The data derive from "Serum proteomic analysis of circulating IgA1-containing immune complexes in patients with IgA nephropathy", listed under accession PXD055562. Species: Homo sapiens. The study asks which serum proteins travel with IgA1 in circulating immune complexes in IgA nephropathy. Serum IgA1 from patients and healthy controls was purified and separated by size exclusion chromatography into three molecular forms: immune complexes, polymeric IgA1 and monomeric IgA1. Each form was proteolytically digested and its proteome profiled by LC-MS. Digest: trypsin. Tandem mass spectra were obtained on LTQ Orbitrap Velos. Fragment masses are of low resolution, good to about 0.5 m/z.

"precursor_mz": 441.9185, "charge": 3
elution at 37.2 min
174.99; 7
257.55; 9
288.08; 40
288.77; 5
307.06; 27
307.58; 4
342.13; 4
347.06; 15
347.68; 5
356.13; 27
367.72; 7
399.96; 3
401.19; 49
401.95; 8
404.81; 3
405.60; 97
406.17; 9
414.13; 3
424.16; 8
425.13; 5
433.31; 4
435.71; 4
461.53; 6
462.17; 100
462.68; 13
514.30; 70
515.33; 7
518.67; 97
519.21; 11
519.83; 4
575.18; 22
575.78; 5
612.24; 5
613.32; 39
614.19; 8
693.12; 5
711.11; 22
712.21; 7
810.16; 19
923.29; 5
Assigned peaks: 174.99 -> y1 +R, 288.08 -> y2 +L, 401.19 -> y3 +L, 693.12 -> b6, 347.06 -> b6^2+, 923.29 -> b8 +TE, 462.17 -> b8^2+, 518.67 -> b9^2+ +L, 575.18 -> b10^2+ +L, 307.06 -> y5-H2O^2+
Ranked matches:
1) ITQHNVTELLR (45%)
Observed mass: 1322.734 Da